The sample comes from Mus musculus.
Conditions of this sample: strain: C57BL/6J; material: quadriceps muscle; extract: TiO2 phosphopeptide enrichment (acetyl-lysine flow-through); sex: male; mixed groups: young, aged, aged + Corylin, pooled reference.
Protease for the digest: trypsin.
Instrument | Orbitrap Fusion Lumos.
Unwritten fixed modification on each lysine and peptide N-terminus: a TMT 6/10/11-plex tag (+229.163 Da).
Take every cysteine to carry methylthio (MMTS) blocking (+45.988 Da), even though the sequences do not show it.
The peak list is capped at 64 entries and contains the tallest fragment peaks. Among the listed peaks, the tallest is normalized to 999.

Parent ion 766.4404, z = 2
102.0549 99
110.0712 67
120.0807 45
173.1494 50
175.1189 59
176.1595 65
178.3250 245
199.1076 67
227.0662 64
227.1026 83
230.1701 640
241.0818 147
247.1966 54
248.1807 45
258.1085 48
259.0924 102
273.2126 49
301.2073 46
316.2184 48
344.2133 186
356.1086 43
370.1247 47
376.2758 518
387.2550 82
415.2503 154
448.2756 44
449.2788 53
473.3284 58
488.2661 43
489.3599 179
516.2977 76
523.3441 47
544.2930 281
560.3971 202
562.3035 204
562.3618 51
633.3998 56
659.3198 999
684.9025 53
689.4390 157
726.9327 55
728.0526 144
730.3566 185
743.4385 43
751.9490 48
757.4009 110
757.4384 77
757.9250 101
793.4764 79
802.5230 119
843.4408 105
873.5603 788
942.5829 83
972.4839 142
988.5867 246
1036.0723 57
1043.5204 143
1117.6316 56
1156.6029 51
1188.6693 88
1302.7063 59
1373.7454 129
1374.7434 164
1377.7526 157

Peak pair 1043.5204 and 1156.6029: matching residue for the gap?
The gap is 113.0825, which matches leucine or isoleucine (L/I), residue mass 113.0841.

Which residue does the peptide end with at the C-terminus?
The residue is lysine (K).

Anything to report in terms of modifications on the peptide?
Yes, it has formylation on S4.

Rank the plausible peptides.
NAES(+27.99)AIEALK
How sure: strong

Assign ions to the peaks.
b4+ 659.3198, y6+ 873.5603, whole tag 230.1701, y1+ 376.2758, b3+ 544.2930, y7+ 988.5867, y3+ 560.3971, b1+ 344.2133, b5+ 730.3566, y2+ 489.3599, y4+ 689.4390, b2+ 415.2503, b8+ 1043.5204, b7+ 972.4839, y5+ 802.5230, b6+ 843.4408, precursor-NH3++ 757.9250, E immonium 102.0549, y9+ 1188.6693, a2+ 387.2550, precursor-H2O++ 757.4384, a3+ 516.2977, y8+ 1117.6316, b9+ 1156.6029, a1+ 316.2184

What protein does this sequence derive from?
Sarcoplasmic/endoplasmic reticulum calcium ATPase 3 (Atp2a3, Q64518), residues 111 to 120.

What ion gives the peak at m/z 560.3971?
m/z 560.3971 corresponds to y3+, i.e. the last 3 residues (ALK), charge 1+.

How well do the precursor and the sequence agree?
A theoretical m/z of 766.4402 puts the error at +0.2 ppm.

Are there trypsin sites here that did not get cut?
No, none.